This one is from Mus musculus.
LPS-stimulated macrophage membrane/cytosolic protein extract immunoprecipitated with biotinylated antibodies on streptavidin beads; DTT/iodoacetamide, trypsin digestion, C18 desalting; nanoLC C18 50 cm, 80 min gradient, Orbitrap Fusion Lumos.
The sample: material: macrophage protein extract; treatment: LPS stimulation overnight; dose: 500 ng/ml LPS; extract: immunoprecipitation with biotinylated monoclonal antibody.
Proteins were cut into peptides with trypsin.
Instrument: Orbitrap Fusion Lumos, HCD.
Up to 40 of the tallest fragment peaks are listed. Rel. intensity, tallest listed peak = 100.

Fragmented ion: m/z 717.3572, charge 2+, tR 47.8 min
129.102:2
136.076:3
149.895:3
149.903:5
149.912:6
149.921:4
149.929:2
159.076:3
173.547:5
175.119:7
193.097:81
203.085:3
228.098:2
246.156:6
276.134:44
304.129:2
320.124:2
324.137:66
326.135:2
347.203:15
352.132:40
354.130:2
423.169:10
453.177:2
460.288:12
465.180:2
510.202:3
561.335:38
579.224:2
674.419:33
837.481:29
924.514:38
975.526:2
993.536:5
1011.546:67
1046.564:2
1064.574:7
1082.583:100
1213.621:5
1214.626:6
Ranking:
#1 (+57.02)-YMASSYLTLTAR: fair
Neutral mass: 1432.700 Da
Interpreted peaks:
  175.12 y1+
  246.16 y2+
  347.20 y3+
  460.29 y4+
  561.34 y5+
  674.42 y6+
  837.48 y7+
  924.51 y8+
  1011.55 y9+
  1082.58 y10+
  1213.62 y11+
  352.13 b2+
  423.17 b3+
  510.20 b4+
  993.54 y9-H2O+
  1064.57 y10-H2O+
  579.22 b5-H2O+
  193.10 a1+
  324.14 a2+
  159.08 AS internal
  203.09 MA internal
  136.08 imm Y
  1214.63 y11+ isotope